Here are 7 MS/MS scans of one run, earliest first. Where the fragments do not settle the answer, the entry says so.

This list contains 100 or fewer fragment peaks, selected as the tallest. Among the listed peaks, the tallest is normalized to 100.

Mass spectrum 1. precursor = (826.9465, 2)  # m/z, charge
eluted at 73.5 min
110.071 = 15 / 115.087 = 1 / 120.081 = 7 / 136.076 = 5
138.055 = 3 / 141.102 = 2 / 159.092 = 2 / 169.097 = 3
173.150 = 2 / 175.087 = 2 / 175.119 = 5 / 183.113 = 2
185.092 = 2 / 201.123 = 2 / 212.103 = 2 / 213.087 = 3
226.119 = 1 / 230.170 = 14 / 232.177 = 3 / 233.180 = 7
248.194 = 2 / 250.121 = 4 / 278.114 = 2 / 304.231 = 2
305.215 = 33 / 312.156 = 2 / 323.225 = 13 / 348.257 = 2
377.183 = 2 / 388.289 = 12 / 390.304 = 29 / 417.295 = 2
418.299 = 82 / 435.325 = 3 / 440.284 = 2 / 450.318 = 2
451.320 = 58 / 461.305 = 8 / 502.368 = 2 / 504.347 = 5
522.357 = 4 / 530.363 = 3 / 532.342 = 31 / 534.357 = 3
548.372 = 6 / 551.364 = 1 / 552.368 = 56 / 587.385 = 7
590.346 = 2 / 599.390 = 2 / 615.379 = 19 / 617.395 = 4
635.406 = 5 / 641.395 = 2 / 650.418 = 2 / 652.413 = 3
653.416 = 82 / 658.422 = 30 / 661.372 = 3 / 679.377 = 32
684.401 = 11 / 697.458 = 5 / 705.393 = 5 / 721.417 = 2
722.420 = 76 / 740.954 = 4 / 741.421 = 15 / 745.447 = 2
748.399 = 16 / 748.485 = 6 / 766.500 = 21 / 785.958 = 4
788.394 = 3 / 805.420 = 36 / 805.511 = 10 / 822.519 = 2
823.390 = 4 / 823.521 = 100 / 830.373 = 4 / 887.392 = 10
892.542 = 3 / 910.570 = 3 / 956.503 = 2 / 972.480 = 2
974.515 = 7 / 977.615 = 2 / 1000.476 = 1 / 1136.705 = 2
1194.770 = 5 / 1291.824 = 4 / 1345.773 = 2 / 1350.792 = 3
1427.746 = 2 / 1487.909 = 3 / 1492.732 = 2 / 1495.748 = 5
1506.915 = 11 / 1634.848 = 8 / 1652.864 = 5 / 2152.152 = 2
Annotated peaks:
ion	m/z
y1	451.320
y2	552.368
y3	653.416
y4	766.500
y5	823.521
y6	974.515
b1	418.299
b2	532.342
b3	679.377
b4	830.373
b5	887.392
b6	1000.476
y2-18	534.357
y3-18	635.406
y4-18	748.485
y5-18	805.511
y6-18	956.503
b3-64	615.379
b3-18	661.372
b5-64	823.390
a1	390.304
a2	504.347
a6	972.480
tag ion	305.215
Possible identities:
* (tmtpro)-INM(ox)C(triox)GLTTK(tmtpro): probable
Theoretical neutral mass: 1651.8770 Da | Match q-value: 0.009 | Measured neutral mass: 1651.878 Da | Order not fixed by the main ion series: none

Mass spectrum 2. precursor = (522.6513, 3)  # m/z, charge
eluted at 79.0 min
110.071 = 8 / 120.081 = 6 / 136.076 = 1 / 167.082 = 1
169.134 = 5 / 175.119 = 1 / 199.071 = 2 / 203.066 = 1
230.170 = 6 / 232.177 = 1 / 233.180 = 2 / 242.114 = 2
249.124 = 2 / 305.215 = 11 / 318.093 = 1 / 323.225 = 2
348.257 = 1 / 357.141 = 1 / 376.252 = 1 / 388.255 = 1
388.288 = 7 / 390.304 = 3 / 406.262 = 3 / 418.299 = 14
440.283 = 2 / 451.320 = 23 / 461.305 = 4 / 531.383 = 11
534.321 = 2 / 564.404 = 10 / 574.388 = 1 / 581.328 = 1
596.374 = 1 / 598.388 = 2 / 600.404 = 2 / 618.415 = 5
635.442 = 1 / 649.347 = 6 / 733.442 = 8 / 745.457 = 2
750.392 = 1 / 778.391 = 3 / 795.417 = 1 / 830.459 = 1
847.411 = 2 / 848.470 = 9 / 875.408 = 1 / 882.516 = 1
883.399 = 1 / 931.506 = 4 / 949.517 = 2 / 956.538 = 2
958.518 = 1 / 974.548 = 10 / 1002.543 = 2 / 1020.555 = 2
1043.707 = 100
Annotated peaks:
ion	m/z
y1	451.320
y2	564.404
y3	635.442
b1	418.299
b2	531.383
b3	618.415
b4	733.442
b5	848.470
b6	931.506
b7	1002.543
b3-18	600.404
b5-18	830.459
a1	390.304
a7	974.548
int SDD	318.093
tag ion	305.215
Possible identities:
* (tmtpro)-ILSDDT(-h2o)ALK(tmtpro): probable
Theoretical neutral mass: 1564.9322 Da | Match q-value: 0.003 | Measured neutral mass: 1564.932 Da | Order not fixed by the main ion series: none

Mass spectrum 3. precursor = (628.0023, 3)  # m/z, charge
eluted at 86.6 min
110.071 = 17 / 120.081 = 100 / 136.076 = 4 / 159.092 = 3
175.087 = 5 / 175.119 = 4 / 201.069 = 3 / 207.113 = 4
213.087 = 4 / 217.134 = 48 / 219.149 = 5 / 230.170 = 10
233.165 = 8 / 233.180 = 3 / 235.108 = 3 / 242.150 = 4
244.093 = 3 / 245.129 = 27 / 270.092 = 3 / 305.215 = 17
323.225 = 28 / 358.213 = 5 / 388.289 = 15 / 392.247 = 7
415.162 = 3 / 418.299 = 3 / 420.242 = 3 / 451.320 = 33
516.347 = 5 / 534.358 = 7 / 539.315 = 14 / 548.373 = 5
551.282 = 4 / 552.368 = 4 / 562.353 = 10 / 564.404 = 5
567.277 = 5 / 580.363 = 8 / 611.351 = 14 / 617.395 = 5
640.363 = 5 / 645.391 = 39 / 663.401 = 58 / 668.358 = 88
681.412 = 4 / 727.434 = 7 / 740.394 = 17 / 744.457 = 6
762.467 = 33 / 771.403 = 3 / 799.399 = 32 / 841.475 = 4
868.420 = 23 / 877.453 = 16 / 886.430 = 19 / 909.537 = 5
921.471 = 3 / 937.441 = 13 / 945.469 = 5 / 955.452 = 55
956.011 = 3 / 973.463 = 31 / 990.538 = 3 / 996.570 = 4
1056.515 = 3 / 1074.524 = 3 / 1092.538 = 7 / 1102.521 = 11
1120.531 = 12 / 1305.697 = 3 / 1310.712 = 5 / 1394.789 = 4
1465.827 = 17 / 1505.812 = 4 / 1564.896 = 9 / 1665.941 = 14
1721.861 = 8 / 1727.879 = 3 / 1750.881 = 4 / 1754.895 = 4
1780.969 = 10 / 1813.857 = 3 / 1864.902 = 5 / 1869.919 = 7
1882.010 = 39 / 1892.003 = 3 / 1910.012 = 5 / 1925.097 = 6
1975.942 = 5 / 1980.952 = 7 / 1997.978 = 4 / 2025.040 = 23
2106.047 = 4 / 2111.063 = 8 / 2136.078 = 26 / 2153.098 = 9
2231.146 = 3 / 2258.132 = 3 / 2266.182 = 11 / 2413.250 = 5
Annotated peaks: nothing assigned
Possible identities: none found
Measured neutral mass: 1880.985 Da

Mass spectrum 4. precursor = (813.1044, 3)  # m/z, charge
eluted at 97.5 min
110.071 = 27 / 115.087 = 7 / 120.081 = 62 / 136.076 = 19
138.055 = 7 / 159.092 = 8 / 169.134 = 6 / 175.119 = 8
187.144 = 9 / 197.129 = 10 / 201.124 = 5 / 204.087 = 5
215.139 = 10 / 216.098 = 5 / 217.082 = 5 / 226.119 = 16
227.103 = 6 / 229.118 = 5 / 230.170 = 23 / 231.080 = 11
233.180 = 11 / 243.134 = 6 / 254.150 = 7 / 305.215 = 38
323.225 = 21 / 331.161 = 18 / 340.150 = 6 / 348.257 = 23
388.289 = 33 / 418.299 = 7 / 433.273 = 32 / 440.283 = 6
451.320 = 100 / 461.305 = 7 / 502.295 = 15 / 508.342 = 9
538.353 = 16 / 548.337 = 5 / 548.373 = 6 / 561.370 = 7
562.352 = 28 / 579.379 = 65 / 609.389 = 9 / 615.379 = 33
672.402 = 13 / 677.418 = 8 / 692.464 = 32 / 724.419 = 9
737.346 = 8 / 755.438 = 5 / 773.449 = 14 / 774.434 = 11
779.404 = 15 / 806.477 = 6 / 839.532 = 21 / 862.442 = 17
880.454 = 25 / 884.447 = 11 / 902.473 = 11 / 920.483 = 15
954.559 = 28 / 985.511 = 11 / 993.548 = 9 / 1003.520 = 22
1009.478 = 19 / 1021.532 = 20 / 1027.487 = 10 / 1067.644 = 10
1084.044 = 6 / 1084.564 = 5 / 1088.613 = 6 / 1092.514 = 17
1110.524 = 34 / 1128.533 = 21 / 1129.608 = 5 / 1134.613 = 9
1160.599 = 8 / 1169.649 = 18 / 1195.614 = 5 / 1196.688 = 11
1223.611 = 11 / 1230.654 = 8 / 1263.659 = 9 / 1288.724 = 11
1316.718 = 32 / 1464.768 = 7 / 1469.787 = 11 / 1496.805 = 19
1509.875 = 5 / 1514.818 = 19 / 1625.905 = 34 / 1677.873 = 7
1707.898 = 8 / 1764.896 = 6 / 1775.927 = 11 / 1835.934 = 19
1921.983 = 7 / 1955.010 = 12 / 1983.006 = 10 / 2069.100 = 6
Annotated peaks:
ion	m/z
y1	451.320
y2	579.379
y3	692.464
y4	839.532
y5	954.559
y6	1067.644
y7	1196.688
b1	433.273
b6	1027.487
b7	1128.533
y2-18	561.370
y2-17	562.352
b6-18	1009.478
b7-18	1110.524
b8-18	1223.611
immonium F	120.081
tag ion	305.215
Possible identities:
* (tmtpro)-QC(cam)IGTM(diox)TIEIDFLQK(tmtpro): favoured
Measured neutral mass: 2436.291 Da

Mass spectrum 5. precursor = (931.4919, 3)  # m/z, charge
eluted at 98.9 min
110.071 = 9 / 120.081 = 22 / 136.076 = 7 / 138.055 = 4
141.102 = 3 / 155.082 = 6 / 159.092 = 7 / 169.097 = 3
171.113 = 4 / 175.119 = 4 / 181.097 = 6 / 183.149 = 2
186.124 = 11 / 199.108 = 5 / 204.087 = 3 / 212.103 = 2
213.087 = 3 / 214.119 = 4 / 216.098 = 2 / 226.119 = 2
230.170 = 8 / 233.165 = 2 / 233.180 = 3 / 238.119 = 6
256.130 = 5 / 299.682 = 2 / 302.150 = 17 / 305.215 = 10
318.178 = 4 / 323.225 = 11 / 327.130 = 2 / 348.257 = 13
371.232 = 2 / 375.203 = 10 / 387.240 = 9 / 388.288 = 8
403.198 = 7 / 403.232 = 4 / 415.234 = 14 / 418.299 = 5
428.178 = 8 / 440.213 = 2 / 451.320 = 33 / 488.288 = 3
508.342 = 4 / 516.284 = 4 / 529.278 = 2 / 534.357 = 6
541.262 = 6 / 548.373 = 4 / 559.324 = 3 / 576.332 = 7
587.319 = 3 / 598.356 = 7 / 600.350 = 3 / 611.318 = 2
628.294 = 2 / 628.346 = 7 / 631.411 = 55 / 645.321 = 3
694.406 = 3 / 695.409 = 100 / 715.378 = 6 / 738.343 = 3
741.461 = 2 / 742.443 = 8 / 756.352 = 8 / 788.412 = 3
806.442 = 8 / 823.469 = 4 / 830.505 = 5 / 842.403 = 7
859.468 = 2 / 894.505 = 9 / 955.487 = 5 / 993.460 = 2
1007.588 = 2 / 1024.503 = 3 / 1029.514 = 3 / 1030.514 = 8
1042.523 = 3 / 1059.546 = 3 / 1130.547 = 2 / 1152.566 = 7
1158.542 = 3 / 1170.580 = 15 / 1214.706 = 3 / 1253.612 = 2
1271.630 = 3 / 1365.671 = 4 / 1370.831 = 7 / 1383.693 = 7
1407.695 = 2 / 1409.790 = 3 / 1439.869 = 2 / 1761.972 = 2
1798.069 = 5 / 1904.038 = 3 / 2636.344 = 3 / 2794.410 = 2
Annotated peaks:
ion	m/z
y1	451.320
y2	598.356
y2^2	299.682
y3	695.409
y4	823.469
y5	894.505
y6	1007.588
y10	1409.790
b2	214.119
b6	628.346
b13	1383.693
y2-64	534.357
y3-64	631.411
y4-17	806.442
y5-64	830.505
b6-17	611.318
b13-18	1365.671
a2	186.124
a6	600.350
int PTG-18	238.119
int PTG	256.130
int PGF	302.150
int PTGF	403.198
int PGFL	415.234
int PTND	428.178
int PTGFL	516.284
int PTNDL	541.262
int PTGFLA	587.319
int PTNDLS	628.294
immonium F	120.081
tag ion	305.215
Possible identities:
* NVPGFLPTNDLSQPTGFLAQPM(ox)K(tmtpro): probable
Theoretical neutral mass: 2791.4539 Da | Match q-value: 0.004 | Measured neutral mass: 2791.454 Da | Order not fixed by the main ion series: N1-V2, P3-L6, P7-Q13, P14-F17

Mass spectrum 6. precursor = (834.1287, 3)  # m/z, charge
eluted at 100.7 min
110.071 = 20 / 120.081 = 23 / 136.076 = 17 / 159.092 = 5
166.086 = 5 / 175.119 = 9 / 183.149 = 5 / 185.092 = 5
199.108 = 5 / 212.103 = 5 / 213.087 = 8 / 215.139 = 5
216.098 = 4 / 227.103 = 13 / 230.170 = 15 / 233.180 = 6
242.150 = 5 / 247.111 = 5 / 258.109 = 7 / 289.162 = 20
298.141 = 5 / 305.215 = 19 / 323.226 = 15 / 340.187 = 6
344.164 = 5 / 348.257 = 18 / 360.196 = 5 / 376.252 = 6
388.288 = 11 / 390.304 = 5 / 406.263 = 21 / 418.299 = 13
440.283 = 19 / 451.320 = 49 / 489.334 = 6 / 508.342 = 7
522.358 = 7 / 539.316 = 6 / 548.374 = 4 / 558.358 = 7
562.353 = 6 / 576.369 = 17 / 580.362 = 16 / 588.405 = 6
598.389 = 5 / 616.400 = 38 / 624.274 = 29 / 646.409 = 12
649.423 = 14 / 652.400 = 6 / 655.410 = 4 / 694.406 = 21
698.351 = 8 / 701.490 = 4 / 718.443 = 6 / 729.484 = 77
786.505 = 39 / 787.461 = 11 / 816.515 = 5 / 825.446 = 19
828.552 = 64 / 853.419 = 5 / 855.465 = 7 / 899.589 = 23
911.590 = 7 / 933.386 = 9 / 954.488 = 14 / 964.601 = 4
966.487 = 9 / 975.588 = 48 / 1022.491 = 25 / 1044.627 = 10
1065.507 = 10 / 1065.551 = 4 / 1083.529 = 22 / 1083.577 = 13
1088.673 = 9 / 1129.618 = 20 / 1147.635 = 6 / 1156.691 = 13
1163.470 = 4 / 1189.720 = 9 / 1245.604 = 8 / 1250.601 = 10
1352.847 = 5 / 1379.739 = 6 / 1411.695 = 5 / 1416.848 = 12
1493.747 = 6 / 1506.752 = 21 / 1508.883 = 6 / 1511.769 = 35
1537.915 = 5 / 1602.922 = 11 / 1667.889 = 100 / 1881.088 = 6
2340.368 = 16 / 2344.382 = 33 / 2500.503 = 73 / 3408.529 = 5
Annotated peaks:
ion	m/z
y1	451.320
y2	580.362
y3	694.406
y4	825.446
y5	954.488
y6	1083.529
y9	1411.695
b1	406.263
b3	616.400
b4	729.484
b5	828.552
b6	975.588
b7	1088.673
b8	1189.720
b10	1416.848
y2-18	562.353
b3-18	598.389
b6-64	911.590
b10-64	1352.847
a3	588.405
a4	701.490
int IVM(ox)	360.196
tag ion	305.215
Possible identities:
* (tmtpro)-TPIIVM(ox)ITNIEEMNEK(tmtpro) with an M+1 precursor: secure
Theoretical neutral mass: 2498.3621 Da | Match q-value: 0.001 | Measured neutral mass: 2499.364 Da (M+1 peak) | Order not fixed by the main ion series: P2-I3, N9-I10

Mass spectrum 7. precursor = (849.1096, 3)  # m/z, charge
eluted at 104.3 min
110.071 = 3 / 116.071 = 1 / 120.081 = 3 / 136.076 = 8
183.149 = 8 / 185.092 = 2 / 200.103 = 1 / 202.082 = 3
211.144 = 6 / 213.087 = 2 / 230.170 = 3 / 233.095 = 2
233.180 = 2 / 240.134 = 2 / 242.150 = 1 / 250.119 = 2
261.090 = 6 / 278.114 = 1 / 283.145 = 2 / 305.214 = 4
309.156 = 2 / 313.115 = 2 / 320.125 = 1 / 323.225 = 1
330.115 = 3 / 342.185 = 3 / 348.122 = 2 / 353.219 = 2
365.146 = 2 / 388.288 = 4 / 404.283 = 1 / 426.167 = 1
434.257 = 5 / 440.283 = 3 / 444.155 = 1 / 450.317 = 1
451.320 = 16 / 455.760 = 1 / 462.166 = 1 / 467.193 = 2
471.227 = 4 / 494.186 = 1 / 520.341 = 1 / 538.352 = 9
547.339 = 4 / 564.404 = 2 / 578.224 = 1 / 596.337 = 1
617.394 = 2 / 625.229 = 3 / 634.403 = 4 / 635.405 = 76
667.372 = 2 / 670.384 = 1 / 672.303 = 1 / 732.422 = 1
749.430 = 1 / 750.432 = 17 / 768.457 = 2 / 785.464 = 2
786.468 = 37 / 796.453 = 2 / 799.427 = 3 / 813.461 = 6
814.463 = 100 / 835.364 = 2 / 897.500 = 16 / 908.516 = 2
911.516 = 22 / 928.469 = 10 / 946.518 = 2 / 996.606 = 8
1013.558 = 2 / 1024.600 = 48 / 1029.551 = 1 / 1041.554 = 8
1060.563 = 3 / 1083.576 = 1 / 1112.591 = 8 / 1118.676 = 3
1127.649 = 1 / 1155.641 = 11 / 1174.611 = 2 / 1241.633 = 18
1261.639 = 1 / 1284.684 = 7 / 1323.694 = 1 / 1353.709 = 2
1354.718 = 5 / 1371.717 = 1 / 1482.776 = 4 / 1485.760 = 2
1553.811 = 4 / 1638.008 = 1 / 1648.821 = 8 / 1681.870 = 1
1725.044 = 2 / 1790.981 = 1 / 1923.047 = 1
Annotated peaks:
ion	m/z
y1	451.320
y2	538.352
y3	635.405
y4	750.432
y5	897.500
y6	1060.563
y7	1174.611
y8	1261.639
b1	434.257
b2	547.339
b5	814.463
b6	911.516
b7	1024.600
b8	1155.641
b9	1284.684
b10	1371.717
b11	1485.760
b12	1648.821
y2-18	520.341
y3-18	617.394
y4-18	732.422
b5-18	796.453
b10-18	1353.709
a5	786.468
a7	996.606
a8	1127.649
int LP-28	183.149
int PS	185.092
int SN	202.082
int LP	211.144
int DP	213.087
int ME-28	233.095
int NY-28	250.119
int ME	261.090
int NY	278.114
int MES-18	330.115
int PIM	342.185
int MES	348.122
int SNY	365.146
int YFD	426.167
int MESN	462.166
int PIME	471.227
int ESNY	494.186
int PIMESN	672.303
immonium F	120.081
immonium Y	136.076
tag ion	305.214
Possible identities:
* (tmtpro)-ELN(-nh3)GLPIMESNYFDPSK(tmtpro): favoured
Measured neutral mass: 2544.307 Da

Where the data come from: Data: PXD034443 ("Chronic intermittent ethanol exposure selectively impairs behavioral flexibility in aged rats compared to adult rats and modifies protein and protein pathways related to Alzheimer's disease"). The sample comes from Rattus norvegicus. Sample details: material: hippocampus; time: young adult (8 weeks old at start); tmt mix: ethanol gavage and water gavage rats; fraction: 5. The protease here was trypsin. Data were collected on Q Exactive HF.